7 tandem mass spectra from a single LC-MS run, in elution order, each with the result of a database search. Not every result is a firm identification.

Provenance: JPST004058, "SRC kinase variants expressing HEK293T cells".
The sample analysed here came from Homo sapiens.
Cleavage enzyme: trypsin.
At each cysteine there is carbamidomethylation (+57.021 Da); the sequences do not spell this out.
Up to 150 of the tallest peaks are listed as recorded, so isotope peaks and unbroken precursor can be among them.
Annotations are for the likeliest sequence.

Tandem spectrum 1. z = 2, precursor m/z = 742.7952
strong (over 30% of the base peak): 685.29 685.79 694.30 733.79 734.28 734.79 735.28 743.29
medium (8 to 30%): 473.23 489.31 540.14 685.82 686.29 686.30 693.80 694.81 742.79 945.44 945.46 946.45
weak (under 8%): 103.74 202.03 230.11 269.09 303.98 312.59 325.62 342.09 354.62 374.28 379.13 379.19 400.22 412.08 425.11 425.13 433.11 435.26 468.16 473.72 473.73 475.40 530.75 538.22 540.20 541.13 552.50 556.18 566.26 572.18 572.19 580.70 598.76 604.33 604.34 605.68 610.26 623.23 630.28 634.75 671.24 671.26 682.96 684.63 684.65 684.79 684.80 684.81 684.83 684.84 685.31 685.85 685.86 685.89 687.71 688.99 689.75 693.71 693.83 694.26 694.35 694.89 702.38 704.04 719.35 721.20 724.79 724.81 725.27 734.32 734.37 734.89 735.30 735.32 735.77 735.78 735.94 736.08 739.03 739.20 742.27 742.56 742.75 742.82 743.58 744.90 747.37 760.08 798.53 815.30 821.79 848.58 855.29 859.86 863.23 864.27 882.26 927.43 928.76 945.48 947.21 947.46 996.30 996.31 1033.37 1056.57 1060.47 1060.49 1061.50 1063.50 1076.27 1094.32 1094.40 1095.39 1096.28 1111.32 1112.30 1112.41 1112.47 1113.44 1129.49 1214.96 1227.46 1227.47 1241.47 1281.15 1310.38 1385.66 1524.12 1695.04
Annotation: 230.11: a2; 374.28: y3; 412.08: internal-ES[Phospho]D; 425.11: b3; 473.23: y8(2+); 473.73: y8(2+) 13C; 489.31: y4; 530.75: y9(2+); 540.14: b4; 572.18: internal-PEDDD; 604.33: y5; 671.26: internal-PEDDDV; 693.80: parent-H3PO4(2+); 694.30: parent-H3PO4(2+) 13C; 694.81: parent-H3PO4(2+) 13C2; 719.35: y6; 733.79: parent-H2O(2+); 734.28: parent-NH3(2+); 734.79: parent-NH3(2+) 13C; 742.79: parent(2+); 743.29: parent(2+) 13C; 927.43: y8-H2O; 945.44: y8; 946.45: y8 13C; 947.46: y8 13C2; 996.30: b8; 1060.47: y9; 1111.32: b9; 1112.41: b10-H3PO4; 1129.49: y10-H3PO4; 1227.47: y10
First choice: QES[Phospho]DPEDDDVKK
Confidence in the match: high
Molecular formula: C56H90N15O30P; Calculated mass: 1483.5716 Da; Precursor neutral mass: 1483.576 Da

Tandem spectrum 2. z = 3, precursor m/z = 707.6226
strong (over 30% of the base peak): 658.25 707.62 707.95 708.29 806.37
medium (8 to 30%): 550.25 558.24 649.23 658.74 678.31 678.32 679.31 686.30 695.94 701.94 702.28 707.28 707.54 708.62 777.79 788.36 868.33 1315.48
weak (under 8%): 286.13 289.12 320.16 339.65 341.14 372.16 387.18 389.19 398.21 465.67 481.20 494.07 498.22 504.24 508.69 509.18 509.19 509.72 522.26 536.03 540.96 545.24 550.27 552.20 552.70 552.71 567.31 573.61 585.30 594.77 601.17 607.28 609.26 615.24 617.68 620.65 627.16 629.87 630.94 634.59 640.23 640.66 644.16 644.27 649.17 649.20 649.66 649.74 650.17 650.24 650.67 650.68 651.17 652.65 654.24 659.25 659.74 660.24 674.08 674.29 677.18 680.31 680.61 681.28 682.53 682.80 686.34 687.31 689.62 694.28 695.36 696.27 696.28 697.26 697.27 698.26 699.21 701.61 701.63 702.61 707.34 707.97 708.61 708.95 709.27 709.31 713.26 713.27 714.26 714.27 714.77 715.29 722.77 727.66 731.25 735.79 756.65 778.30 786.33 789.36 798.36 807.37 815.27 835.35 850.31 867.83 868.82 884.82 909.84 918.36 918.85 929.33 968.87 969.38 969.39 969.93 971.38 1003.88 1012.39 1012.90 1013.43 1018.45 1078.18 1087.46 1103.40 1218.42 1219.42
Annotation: 286.13: b3; 341.14: internal-QPD; 398.21: y4; 508.69: y9(2+); 509.19: y9(2+) 13C; 522.26: a5; 550.25: b5; 552.20: y10(2+); 552.70: y10(2+) 13C; 552.71: y10(2+) 13C; 558.24: y5; 649.23: y12-H2O(2+); 649.74: y12-H2O(2+) 13C; 650.24: y12-H2O(2+) 13C2; 658.25: y12(2+); 658.74: y12(2+) 13C; 659.25: y12(2+) 13C2; 678.31: b6; 686.30: y7; 687.31: y7 13C; 701.61: parent-H2O(3+); 701.94: parent-NH3(3+); 702.28: parent-NH3(3+) 13C; 702.61: parent-NH3(3+) 13C2; 707.62: parent(3+); 707.95: parent(3+) 13C; 708.29: parent(3+) 13C2; 708.62: parent(3+) 13C3; 713.27: y13-H2O(2+); 777.79: y14-NH3(2+); 788.36: b7-H2O; 789.36: b7-H2O 13C; 806.37: b7; 807.37: b7 13C; 867.83: y15(2+); 909.84: y16-NH3(2+); 918.36: y16(2+); 918.85: y16(2+) 13C; 929.33: y8; 968.87: y17(2+); 969.38: y17(2+) 13C; 1003.88: y18-NH3(2+); 1012.39: y18(2+); 1018.45: b9; 1087.46: b10-H2O; 1103.40: y10; 1218.42: y11; 1219.42: y11 13C; 1315.48: y12
First choice: PSTTYQQPDSSY[Phospho]GACGGHK
Confidence in the match: high
Molecular formula: C85H126N25O35PS; Calculated mass: 2119.8306 Da; Precursor neutral mass: 2119.846 Da

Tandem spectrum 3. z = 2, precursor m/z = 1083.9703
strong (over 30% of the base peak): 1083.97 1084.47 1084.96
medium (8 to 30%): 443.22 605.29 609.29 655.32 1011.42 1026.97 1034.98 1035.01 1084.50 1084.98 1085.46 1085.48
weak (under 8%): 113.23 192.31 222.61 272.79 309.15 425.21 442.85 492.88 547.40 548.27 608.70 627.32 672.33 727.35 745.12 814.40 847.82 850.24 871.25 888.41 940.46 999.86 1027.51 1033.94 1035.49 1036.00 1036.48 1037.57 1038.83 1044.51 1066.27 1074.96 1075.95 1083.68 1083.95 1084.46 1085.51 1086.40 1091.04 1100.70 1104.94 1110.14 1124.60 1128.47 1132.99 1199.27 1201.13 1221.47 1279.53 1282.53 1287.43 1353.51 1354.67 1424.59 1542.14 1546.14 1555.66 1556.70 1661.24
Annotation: 425.21: b6-H2O; 443.22: b6; 548.27: y6; 605.29: y7; 672.33: b9; 814.40: b11; 888.41: y10; 940.46: b13-H2O; 1034.98: parent-H3PO4(2+); 1035.49: parent-H3PO4(2+) 13C; 1036.00: parent-H3PO4(2+) 13C2; 1074.96: parent-H2O(2+); 1083.97: parent(2+); 1084.47: parent(2+) 13C; 1084.98: parent(2+) 13C2; 1085.48: parent(2+) 13C3; 1279.53: b16; 1353.51: y15; 1424.59: y16
First choice: AAASAAAASAASGS[Phospho]PGPGEGSAGGEK
Confidence in the match: medium
Alternative assignments: AAASAAAASAAS[Phospho]GSPGPGEGSAGGEK, very low
Precursor neutral mass: 2165.926 Da

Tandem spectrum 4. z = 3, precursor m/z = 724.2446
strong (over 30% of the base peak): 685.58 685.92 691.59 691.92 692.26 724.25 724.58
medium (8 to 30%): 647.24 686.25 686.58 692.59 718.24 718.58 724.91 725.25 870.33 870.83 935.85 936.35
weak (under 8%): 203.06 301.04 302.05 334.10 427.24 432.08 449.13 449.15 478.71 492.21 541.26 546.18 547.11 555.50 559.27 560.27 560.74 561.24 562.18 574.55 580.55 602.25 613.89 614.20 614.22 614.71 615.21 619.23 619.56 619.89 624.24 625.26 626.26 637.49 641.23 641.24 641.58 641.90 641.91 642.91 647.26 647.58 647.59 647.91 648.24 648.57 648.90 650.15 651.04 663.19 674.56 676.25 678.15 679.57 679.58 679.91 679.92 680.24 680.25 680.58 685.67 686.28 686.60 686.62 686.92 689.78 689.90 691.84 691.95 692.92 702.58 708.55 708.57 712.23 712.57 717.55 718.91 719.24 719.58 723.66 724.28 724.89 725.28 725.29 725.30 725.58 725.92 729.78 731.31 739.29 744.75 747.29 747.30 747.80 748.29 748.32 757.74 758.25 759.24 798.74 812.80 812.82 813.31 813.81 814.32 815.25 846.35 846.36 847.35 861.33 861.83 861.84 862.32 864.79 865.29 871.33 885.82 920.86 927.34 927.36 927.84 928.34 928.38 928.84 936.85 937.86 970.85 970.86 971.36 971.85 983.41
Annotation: 203.06: y2-H3PO4; 301.04: y2; 302.05: y2 13C; 334.10: y3-H3PO4; 432.08: y3; 449.13: y4-H3PO4; 492.21: b9(2+); 541.26: b5-H2O; 547.11: y4; 559.27: b5; 560.74: b10(2+); 561.24: b10(2+) 13C; 614.20: y10-H3PO4(2+); 614.71: y10-H3PO4(2+) 13C; 625.26: b11(2+); 663.19: y10(2+); 678.15: y5; 689.78: b12(2+); 691.59: parent-H3PO4(3+); 691.92: parent-H3PO4(3+) 13C; 692.26: parent-H3PO4(3+) 13C2; 692.59: parent-H3PO4(3+) 13C3; 718.24: parent-H2O(3+); 718.58: parent-H2O(3+) 13C; 718.91: parent-H2O(3+) 13C2; 719.24: parent-H2O(3+) 13C3; 724.25: parent(3+); 724.58: parent(3+) 13C; 724.91: parent(3+) 13C2; 725.25: parent(3+) 13C3; 731.31: b7; 747.29: b13(2+); 747.80: b13(2+) 13C; 748.29: b13(2+) 13C2; 757.74: y13-H3PO4(2+); 758.25: y13-H3PO4(2+) 13C; 812.82: b14(2+); 815.25: y14-H3PO4(2+); 846.35: b8; 847.35: b8 13C; 861.33: b15-H2O(2+); 861.83: b15-H2O(2+) 13C; 861.84: b15-H2O(2+) 13C; 862.32: b15-H2O(2+) 13C2; 864.79: y15-H3PO4(2+); 865.29: y15-H3PO4(2+) 13C; 870.33: b15(2+); 870.83: b15(2+) 13C; 871.33: b15(2+) 13C2; 927.34: b16-NH3(2+); 927.84: b16-NH3(2+) 13C; 928.34: b16-NH3(2+) 13C2; 928.84: b16-NH3(2+) 13C3; 935.85: b16(2+); 936.35: b16(2+) 13C; 936.85: b16(2+) 13C2; 983.41: b9
First choice: ESKVN[Deamidated]GDDHHEEDMDMS[Phospho]D
Confidence in the match: fairly high
Molecular formula: C80H120N23O42PS2; Calculated mass: 2169.7140 Da; Precursor neutral mass: 2169.712 Da

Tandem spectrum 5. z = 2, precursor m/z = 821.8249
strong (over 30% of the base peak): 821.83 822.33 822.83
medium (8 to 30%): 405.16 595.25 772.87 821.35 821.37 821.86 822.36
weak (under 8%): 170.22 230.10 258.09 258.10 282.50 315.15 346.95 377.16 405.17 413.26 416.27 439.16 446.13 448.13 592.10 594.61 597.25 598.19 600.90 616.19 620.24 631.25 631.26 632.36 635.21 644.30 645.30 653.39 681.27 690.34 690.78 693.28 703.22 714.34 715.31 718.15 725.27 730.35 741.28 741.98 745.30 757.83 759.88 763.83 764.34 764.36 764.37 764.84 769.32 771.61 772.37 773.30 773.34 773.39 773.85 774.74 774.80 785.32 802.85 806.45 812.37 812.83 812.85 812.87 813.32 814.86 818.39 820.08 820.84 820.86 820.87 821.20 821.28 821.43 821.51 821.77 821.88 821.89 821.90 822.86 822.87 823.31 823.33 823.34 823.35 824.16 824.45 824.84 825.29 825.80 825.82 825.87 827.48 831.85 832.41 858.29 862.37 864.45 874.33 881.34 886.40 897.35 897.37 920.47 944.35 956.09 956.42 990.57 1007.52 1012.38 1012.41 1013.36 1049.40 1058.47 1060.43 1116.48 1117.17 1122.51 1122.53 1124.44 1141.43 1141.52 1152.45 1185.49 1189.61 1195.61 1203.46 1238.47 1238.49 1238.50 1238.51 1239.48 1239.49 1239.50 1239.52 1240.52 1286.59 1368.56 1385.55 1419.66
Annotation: 230.10: a2; 258.09: b2; 377.16: a3; 405.16: b3; 595.25: y5; 631.25: b5; 644.30: y12-H3PO4(2+); 693.28: y12(2+); 745.30: b6; 769.32: y7; 773.30: y13(2+); 812.83: parent-H2O(2+); 813.32: parent-NH3(2+); 874.33: b7; 881.34: y8-NH3; 944.35: b8-NH3; 1012.41: y9; 1141.43: y10; 1238.50: y11; 1239.49: y11 13C; 1368.56: y12-NH3; 1385.55: y12
First choice: PCFPENESSPSS[Phospho]PK
Confidence in the match: fairly high
Alternative assignments: PCFPENESSPS[Phospho]SPK, very low
Molecular formula: C66H100N17O28PS; Calculated mass: 1641.6382 Da; Precursor neutral mass: 1641.635 Da

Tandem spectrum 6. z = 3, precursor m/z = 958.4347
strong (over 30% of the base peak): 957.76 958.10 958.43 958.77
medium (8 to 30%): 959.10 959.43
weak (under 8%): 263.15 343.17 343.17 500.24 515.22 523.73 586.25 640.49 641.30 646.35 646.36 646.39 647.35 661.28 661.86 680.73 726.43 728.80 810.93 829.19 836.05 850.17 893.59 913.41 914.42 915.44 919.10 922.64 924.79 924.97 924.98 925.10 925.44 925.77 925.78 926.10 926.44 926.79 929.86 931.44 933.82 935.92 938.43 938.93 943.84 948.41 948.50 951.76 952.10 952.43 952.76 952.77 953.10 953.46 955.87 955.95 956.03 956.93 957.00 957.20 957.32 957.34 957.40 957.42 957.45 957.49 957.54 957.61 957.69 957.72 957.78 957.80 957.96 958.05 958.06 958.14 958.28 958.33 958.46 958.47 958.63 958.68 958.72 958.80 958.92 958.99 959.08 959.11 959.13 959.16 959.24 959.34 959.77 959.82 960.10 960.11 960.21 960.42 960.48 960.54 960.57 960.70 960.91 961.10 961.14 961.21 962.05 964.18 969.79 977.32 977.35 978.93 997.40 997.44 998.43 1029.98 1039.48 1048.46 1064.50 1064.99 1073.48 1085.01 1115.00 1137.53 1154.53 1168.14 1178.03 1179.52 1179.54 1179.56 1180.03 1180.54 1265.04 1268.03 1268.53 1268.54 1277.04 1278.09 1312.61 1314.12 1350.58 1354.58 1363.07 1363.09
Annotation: 343.17: b3; 515.22: b5; 523.73: b10(2+); 586.25: b6; 641.30: y11(2+); 646.35: y6; 647.35: y6 13C; 913.41: y17(2+); 925.10: parent-H3PO4(3+); 925.44: parent-H3PO4(3+) 13C; 925.77: parent-H3PO4(3+) 13C2; 926.10: parent-H3PO4(3+) 13C3; 951.76: parent-H2O(3+); 952.10: parent-H2O(3+) 13C; 952.43: parent-H2O(3+) 13C2; 952.76: parent-H2O(3+) 13C3; 957.76: parent(3+); 997.44: y9; 998.43: y9 13C; 1029.98: b20(2+); 1064.50: b21-H3PO4(2+); 1265.04: y24(2+); 1268.03: b24-H2O(2+); 1268.53: b24-H2O(2+) 13C; 1277.04: b24(2+); 1314.12: b26-H3PO4(2+); 1354.58: b26-NH3(2+); 1363.09: b26(2+)
First choice: RGEGDAPFSEPGTTSTQRPSS[Phospho]PETATK as its M+2 isotope
Confidence in the match: medium
Precursor neutral mass: 2872.282 Da (M+2 peak)

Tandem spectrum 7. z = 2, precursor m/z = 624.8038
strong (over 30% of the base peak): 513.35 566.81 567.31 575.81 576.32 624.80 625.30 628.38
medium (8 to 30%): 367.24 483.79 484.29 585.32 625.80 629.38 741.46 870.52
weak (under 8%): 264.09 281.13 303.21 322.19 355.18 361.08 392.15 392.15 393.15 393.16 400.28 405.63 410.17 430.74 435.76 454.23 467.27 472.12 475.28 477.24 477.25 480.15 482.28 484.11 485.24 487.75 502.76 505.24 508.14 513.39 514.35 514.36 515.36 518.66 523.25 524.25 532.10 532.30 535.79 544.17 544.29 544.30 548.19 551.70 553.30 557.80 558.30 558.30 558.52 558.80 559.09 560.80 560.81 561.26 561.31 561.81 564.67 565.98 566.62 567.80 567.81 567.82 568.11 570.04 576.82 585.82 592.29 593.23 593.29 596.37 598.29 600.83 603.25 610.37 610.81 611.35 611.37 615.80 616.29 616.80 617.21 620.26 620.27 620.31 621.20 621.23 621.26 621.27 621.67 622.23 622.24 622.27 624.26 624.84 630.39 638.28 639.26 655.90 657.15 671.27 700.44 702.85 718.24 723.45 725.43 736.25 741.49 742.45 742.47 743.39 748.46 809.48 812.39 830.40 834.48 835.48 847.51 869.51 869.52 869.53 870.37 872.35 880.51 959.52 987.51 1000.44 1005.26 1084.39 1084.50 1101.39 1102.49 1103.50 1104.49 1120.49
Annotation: 303.21: y2; 367.24: internal-PLR; 502.76: b9-H3PO4(2+); 513.35: y4; 514.36: y4 13C; 523.25: b5-H3PO4; 575.81: parent-H3PO4(2+); 576.32: parent-H3PO4(2+) 13C; 576.82: parent-H3PO4(2+) 13C2; 610.37: y5-H2O; 611.35: y5-NH3; 611.37: y5-H2O 13C; 615.80: parent-H2O(2+); 616.29: parent-NH3(2+); 621.23: b5; 624.80: parent(2+); 625.30: parent(2+) 13C; 625.80: parent(2+) 13C2; 628.38: y5; 629.38: y5 13C; 638.28: b6-H3PO4; 718.24: b6-H2O; 736.25: b6; 1084.50: b9-H2O; 1102.49: b9; 1103.50: y9-NH3
First choice: QS[Phospho]PLDDPLRK
Confidence in the match: very low
Precursor neutral mass: 1247.593 Da